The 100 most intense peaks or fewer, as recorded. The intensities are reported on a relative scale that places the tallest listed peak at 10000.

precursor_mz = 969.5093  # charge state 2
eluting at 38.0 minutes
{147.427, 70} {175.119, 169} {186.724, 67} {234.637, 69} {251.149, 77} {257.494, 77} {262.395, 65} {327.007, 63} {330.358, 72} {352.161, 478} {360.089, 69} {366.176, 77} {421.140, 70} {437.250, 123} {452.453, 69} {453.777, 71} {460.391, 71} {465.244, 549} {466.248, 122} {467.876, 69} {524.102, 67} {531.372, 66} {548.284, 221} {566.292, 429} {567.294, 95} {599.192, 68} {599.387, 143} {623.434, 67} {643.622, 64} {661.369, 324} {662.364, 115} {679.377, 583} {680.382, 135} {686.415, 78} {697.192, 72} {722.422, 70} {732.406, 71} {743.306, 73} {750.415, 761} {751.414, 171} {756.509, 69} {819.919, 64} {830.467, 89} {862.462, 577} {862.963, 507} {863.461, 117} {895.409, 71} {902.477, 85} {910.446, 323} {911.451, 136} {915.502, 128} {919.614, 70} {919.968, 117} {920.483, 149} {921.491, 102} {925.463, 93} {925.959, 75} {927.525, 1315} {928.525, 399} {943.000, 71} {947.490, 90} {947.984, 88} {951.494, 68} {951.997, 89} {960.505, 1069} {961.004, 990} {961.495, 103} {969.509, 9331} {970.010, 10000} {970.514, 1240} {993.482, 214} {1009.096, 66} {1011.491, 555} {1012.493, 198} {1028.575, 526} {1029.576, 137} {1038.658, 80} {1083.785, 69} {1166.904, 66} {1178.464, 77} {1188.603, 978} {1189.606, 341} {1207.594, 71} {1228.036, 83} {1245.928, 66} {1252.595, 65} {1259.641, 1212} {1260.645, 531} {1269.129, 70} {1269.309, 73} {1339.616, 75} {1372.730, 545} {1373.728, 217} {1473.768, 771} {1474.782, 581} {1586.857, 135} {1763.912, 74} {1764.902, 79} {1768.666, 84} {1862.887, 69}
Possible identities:
  VDHLTLAC(cam)TPGSSPTLLR (firm, 99%)
Mods: carbamidomethylation on C8
Monoisotopic mass: 1937.0040 Da
Error: +0.0 ppm
Matched intensity: 91%
Labelled peaks: 175.119 y1, 251.149 HL internal, 352.161 b3, 366.176 DHL internal, 437.250 a4, 465.244 b4, 466.248 b4 isotope, 548.284 b5-H2O, 566.292 b5, 567.294 b5 isotope, 599.387 y5, 661.369 b6-H2O, 679.377 b6, 680.382 b6 isotope, 686.415 y6, 722.422 a7, 732.406 b7-H2O, 750.415 b7, 751.414 b7 isotope, 830.467 y8, 862.462 y16 2+, 862.963 y16 2+ isotope, 863.461 y16 2+ 2nd isotope, 910.446 b8, 911.451 b8 isotope, 919.968 y17 2+, 927.525 y9, 928.525 y9 isotope, 960.505 prec-H2O 2+, 961.004 prec-H2O 2+ isotope, 969.509 prec 2+, 970.010 prec 2+ isotope, 970.514 prec 2+ 2nd isotope, 993.482 b9-H2O, 1011.491 b9, 1012.493 b9 isotope, 1028.575 y10, 1029.576 y10 isotope, 1188.603 y11, 1189.606 y11 isotope, 1252.595 b12, 1259.641 y12, 1260.645 y12 isotope, 1339.616 b13, 1372.730 y13, 1373.728 y13 isotope, 1473.768 y14, 1474.782 y14 isotope, 1586.857 y15, 1763.912 b17, 1764.902 b17 isotope

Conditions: Recorded for this sample: run type: standard. Fragmentation method: HCD. The peptides are synthetic standards.